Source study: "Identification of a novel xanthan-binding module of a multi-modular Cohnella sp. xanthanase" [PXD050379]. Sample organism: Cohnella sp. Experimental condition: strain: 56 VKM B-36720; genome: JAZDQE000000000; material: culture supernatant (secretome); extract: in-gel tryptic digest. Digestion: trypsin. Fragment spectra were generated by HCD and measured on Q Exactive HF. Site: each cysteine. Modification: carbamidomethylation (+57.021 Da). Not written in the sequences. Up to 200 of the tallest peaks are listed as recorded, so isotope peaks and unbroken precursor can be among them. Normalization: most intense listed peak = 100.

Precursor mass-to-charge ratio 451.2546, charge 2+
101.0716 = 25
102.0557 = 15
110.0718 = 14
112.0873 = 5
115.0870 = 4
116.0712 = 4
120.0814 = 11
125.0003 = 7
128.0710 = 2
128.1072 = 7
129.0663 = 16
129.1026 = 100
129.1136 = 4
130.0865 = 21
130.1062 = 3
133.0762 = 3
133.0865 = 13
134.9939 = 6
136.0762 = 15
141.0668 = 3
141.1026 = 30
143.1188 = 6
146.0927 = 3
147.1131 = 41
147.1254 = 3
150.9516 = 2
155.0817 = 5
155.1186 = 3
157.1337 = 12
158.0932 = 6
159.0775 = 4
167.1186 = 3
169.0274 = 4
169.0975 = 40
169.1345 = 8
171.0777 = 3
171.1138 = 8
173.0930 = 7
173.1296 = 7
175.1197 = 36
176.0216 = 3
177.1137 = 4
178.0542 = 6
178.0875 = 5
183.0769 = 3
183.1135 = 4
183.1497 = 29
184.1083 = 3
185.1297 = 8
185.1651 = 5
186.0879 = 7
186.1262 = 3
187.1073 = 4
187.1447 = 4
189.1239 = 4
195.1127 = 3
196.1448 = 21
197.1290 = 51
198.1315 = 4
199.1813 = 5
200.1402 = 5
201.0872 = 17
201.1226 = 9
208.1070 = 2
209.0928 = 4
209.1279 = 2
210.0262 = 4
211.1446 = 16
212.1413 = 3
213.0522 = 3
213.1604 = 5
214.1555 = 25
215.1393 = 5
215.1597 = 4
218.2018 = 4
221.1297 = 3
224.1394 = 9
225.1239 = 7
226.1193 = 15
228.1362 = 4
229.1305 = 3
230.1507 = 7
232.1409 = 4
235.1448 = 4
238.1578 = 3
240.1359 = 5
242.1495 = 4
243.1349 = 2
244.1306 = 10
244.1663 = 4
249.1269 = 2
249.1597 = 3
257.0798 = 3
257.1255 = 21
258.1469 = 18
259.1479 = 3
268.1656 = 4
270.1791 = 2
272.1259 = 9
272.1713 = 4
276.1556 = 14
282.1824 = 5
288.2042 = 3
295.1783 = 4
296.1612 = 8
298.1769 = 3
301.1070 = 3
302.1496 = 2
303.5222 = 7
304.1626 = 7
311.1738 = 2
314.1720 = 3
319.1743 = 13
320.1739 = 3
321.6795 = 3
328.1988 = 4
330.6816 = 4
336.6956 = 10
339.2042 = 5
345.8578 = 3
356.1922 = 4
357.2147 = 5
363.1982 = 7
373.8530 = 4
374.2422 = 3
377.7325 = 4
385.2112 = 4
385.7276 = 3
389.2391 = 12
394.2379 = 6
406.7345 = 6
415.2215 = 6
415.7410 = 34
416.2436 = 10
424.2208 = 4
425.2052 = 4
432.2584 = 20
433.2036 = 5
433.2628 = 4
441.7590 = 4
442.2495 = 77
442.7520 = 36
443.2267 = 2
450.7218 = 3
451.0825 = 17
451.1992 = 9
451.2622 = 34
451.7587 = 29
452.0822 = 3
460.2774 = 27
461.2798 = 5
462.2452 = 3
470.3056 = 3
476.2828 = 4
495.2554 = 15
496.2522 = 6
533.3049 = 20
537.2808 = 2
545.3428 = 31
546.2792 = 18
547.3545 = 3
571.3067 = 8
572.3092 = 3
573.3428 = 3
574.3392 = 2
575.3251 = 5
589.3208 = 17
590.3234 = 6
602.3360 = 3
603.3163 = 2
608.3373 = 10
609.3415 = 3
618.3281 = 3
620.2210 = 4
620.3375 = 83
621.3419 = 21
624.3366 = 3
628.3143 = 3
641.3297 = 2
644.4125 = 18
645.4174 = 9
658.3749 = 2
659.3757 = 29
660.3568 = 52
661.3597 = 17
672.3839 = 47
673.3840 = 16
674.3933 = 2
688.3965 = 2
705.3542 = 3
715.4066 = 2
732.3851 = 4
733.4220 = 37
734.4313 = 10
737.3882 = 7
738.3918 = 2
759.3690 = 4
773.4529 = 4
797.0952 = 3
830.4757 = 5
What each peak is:
mz,ion
147.1131,y1 +K
276.1556,y2 +E
389.2391,y3 +L
460.2774,y4 +A
589.3208,y5 +E
660.3568,y6 +A
330.6816,y6++
242.1495,b2 +QI
129.1026,y1-H2O
130.0865,y1-NH3
258.1469,y2-H2O
571.3067,y5-H2O
321.6795,y6-H2O++
224.1394,b2-H2O
225.1239,b2-NH3
295.1783,b3-H2O
296.1612,b3-NH3
424.2208,b4-H2O
425.2052,b4-NH3
495.2554,b5-H2O
608.3373,b6-H2O
737.3882,b7-H2O
101.0716,a1
214.1555,a2
442.2495,p-H2O++
272.1259,internal AEA
314.1720,internal IAE
385.2112,internal IAEA
102.0557,immonium E
130.1062,y1-H2O 13C
215.1597,a2 13C
259.1479,y2-H2O 13C
442.7520,p-H2O++ 13C
461.2798,y4 13C
572.3092,y5-H2O 13C
590.3234,y5 13C
609.3415,b6-H2O 13C
661.3597,y6 13C
738.3918,b7-H2O 13C
Sequence: QIAEALEK
Probability correct: 0.99
Monoisotopic mass: 900.4916 Da
Backbone bonds with an ion: 6 of 7
Protein: Large ribosomal subunit protein bL9 (rplI, A0ABT6TRN1)
Observed mass: 900.495 Da
Order taken from the database: Q1-I2